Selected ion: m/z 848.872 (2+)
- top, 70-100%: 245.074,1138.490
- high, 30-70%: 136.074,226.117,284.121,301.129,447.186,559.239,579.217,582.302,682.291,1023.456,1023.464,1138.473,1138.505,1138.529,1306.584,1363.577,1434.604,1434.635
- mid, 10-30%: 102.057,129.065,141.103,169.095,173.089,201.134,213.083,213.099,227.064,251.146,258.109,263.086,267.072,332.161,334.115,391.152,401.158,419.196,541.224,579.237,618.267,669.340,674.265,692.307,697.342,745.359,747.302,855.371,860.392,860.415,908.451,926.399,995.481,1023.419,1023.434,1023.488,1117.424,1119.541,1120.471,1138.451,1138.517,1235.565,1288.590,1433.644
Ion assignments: 263.086 is y2, 334.115 is y3, 391.152 is y4, 559.239 is y6, 674.265 is y7, 213.083 is b2, 284.121 is b3, 447.186 is b4, 697.342 is b6, 860.392 is b7, 1023.456 is b8, 1138.490 is b9, 1235.565 is b10, 618.267 is b10++, 1306.584 is b11, 1363.577 is b12, 682.291 is b12++, 1434.635 is b13, 245.074 is y2-H2O, 541.224 is y6-H2O, 1120.471 is b9-H2O, 1288.590 is b11-H2O, 419.196 is a4, 669.340 is a6, 129.065 is internal AG, 141.103 is internal PA-CO, 169.095 is internal PA, 226.117 is internal PAG, 251.146 is internal LH, 258.109 is internal GAE, 301.129 is internal HY, 332.161 is internal PAY, 579.217 is internal HYYD, 582.302 is internal PAYLH, 745.359 is internal PAYLHY, 102.057 is imm E, 136.074 is imm Y
Possible sequences:
1) DPAYLHYYDPAGAED (99%)
Molecular formula: C77H101N17O27; Monoisotopic mass: 1695.7053 Da; Explained intensity: 62%; Backbone bonds with an ion: 11 of 14; Source protein: Pleckstrin (PLEK, P08567); Order not shown by the fragments: D1-P2, L5-H6, E14-D15

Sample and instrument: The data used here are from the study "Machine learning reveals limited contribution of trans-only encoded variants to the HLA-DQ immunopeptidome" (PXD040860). Source species: Homo sapiens. HLA-DQ-bound peptides were purified with an HLA-DQ-specific antibody from 16 HLA-homozygous B lymphoblastoid cell lines covering 14 frequent HLA-DQ molecules. The data were used to train and evaluate a peptide presentation predictor and to test whether trans-only HLA-DQ alpha/beta variants contribute to the HLA-DQ immunopeptidome. Each cell line's eluate was fractionated by reversed-phase HPLC, and each fraction was run separately. Protease treatment was omitted before the peptides were measured. Acquisition instrument: TripleTOF 5600.